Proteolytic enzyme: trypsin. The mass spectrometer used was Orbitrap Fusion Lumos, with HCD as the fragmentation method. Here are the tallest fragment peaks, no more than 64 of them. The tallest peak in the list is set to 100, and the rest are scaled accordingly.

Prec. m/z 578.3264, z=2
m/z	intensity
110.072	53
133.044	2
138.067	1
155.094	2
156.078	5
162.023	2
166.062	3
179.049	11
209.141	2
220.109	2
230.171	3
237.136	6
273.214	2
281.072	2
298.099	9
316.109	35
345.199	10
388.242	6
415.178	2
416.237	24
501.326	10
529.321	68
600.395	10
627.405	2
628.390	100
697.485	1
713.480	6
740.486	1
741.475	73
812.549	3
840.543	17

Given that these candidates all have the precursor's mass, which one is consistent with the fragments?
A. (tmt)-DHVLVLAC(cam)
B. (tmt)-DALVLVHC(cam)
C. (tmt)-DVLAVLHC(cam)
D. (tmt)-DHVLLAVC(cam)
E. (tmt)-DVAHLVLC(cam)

Answer: B
Counting the matched b and y ions gives 2 for A, 9 for B, 5 for C, 2 for D and 2 for E.

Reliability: very strong
Labelled peaks: 110.072 (immonium H), 133.044 (immonium C(cam)), 179.049 (y1), 209.141 (int(VH-28)), 230.171 (intact tag), 237.136 (int(VH)), 298.099 (y2-18), 316.109 (y2), 345.199 (b1), 388.242 (a2), 415.178 (y3), 416.237 (b2), 501.326 (a3), 529.321 (b3), 600.395 (a4), 628.390 (b4), 713.480 (a5), 741.475 (b5), 812.549 (a6), 840.543 (b6)